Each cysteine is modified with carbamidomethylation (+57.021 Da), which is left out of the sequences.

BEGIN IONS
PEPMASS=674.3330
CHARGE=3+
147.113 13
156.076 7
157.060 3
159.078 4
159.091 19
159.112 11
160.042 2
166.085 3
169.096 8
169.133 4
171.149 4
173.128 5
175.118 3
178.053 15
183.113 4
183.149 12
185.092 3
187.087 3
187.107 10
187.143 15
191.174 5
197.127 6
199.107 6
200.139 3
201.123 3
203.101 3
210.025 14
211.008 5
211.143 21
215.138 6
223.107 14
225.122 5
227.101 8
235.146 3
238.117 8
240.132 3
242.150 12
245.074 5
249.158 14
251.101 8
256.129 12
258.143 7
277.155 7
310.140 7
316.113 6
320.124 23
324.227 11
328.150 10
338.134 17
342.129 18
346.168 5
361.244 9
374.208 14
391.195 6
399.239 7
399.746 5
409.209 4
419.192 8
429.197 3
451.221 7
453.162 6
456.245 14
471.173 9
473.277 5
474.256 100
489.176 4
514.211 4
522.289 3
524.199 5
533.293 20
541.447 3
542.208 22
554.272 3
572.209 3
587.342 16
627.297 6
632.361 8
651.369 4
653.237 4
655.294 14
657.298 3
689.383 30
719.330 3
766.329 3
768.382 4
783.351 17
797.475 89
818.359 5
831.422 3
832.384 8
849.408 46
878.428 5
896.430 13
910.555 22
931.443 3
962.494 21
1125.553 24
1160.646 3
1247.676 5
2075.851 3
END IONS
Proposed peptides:
  IQPEDEAIYICGVGDTIK (very high, 99%)
Chemical formula: C88H141N21O31S; Calculated monoisotopic mass: 2019.9823 Da; Matched intensity: 30%; Bonds covered: 10 of 17; Species: Mus musculus; Measured neutral mass: 2019.977 Da; Cleavage: one end was not made by the enzyme; Stretches of unproven order: I1-Q2, P3-A7, G14-D15, T16-I17
Labelled peaks: 147.113 (y_1), 361.244 (y_3), 533.293 (y_5), 632.361 (y_6), 689.383 (y_7), 849.408 (y_8), 962.494 (y_9), 1125.553 (y_10), 242.150 (b_2), 783.351 (b_7), 896.430 (b_8), 258.143 (y_5-H2O++), 832.384 (y_8-NH3), 225.122 (b_2-NH3), 451.221 (b_4-NH3), 766.329 (b_7-NH3), 878.428 (b_8-H2O), 316.113 (internal DEA), 342.129 (internal PED), 429.197 (internal DEAI), 471.173 (internal PEDE), 542.208 (internal PEDEA), 655.294 (internal PEDEAI)

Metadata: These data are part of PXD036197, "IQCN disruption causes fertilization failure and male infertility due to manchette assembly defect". Sample origin: Mus musculus. The sample: strain: C57BL/6J; material: testis; time: 8 weeks of age; extract: calmodulin immunoprecipitation eluate. Protein digestion was performed with trypsin. The instrument in this experiment was Q Exactive HF. The peak lists were processed by MaxQuant, which moves fragments of known charge to their 1+ m/z.